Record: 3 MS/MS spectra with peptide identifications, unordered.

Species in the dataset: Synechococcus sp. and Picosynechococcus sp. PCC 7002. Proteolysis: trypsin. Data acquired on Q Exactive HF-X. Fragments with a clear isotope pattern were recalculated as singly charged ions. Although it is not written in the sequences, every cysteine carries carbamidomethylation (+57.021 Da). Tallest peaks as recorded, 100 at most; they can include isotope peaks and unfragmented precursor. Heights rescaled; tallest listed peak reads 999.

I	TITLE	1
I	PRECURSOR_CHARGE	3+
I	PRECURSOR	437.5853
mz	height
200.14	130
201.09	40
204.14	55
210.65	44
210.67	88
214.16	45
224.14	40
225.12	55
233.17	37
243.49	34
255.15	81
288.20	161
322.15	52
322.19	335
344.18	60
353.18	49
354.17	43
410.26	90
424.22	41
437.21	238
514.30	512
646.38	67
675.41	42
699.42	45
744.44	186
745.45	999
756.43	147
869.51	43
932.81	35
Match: QLEALGGKPELR
Certainty: 0.90
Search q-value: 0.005
Protein: Ribose-5-phosphate isomerase A (rpiA, B1XL11)
Annotation: 288.20 = y2, 514.30 = y4, 699.42 = y6, 756.43 = y7, 869.51 = y8, 224.14 = b2-H2O, 225.12 = b2-NH3, 353.18 = b3-H2O, 354.17 = b3-NH3, 424.22 = b4-H2O, 214.16 = a2

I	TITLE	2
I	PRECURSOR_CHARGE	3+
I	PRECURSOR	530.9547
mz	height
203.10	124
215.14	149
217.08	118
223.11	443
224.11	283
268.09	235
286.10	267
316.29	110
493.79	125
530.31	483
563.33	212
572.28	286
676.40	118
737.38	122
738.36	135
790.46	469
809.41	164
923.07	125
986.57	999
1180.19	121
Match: TTDTSVPVNIYRPK
Certainty: 0.90
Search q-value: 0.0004
Protein: Ferredoxin--NADP reductase (petH, P31973)
Annotation: 563.33 = y4, 676.40 = y5, 790.46 = y6, 986.57 = y8, 493.79 = y8++, 203.10 = b2, 217.08 = int TD, 530.31 = int IYRP

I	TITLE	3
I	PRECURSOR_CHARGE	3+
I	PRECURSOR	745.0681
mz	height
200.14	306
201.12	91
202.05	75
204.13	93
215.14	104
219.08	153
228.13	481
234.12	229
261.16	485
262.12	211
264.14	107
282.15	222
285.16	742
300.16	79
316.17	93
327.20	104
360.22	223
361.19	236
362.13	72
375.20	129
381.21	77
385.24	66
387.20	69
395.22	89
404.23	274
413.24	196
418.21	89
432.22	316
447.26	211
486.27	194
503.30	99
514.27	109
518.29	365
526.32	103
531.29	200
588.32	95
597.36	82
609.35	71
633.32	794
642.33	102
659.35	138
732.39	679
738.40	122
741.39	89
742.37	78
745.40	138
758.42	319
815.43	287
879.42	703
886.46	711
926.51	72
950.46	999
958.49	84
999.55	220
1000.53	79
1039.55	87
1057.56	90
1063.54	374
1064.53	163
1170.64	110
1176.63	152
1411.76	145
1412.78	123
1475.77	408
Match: GINFVQVPTTLLAM(ox)VDASVGGK
Certainty: 0.99
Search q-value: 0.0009
Protein: 3-dehydroquinate synthase (aroB, B1XKA0)
Annotation: 204.13 = y2, 261.16 = y3, 360.22 = y4, 447.26 = y5, 518.29 = y6, 633.32 = y7, 732.39 = y8, 879.42 = y9, 950.46 = y10, 1063.54 = y11, 1176.63 = y12, 1475.77 = y15, 738.40 = y15++, 285.16 = b3, 432.22 = b4, 531.29 = b5, 659.35 = b6, 758.42 = b7, 1057.56 = b10, 1170.64 = b11, 815.43 = y9-CH4SO, 886.46 = y10-CH4SO, 999.55 = y11-CH4SO, 514.27 = b5-NH3, 642.33 = b6-NH3, 741.39 = b7-NH3, 1039.55 = b10-H2O, 404.23 = a4, 503.30 = a5, 200.14 = int IN-CO, 215.14 = int TL, 219.08 = int AM(ox), 228.13 = int IN, 234.12 = int NF-CO, 262.12 = int NF, 282.15 = int PTT-H2O, 300.16 = int PTT, 327.20 = int VQV, 361.19 = int NFV, 375.20 = int INF, 413.24 = int PTTL, 526.32 = int PTTLL, 597.36 = int PTTLLA